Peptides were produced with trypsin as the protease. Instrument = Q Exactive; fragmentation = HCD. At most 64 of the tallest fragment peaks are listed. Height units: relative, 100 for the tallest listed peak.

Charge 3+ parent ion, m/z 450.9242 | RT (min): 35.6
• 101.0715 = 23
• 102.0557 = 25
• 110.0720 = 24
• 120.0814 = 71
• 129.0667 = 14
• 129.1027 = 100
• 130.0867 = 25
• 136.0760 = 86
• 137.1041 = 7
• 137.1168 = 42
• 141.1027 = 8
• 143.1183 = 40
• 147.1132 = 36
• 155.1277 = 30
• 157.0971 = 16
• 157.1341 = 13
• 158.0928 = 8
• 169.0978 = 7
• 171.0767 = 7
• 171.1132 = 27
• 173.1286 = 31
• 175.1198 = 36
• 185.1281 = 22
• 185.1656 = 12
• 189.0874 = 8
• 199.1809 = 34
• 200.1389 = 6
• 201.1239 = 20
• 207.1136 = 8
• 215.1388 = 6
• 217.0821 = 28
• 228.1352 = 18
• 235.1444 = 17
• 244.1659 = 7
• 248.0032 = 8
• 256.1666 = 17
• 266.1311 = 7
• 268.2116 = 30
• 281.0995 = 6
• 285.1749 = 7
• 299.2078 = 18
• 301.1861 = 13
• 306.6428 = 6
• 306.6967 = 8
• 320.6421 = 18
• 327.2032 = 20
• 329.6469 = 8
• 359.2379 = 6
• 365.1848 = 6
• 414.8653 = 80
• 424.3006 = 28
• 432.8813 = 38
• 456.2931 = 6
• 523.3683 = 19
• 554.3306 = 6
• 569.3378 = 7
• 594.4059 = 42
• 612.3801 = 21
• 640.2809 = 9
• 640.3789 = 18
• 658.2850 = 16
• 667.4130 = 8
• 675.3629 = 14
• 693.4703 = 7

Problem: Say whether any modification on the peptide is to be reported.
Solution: Yes, the peptide is modified: oxidation on M2, a heavy SILAC label on R3 and a heavy SILAC label on K12.

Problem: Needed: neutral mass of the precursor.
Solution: It is 1349.751 Da, since (m/z − 1.00728) × 3 gives that value.

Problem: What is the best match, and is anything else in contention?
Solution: DM[Oxidation]R[Label:13C(6)15N(4)]QTVAVGVIK[Label:13C(6)15N(2)] - 99%

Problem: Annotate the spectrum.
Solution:
* 101.0715 = imm Q
* 137.1168 = y1-H2O
* 155.1277 = y1
* 268.2116 = y2
* 320.6421 = b5-H2O(2+)
* 329.6469 = b5(2+)
* 424.3006 = y4
* 523.3683 = y5
* 594.4059 = y6
* 640.2809 = b5-H2O
* 658.2850 = b5
* 693.4703 = y7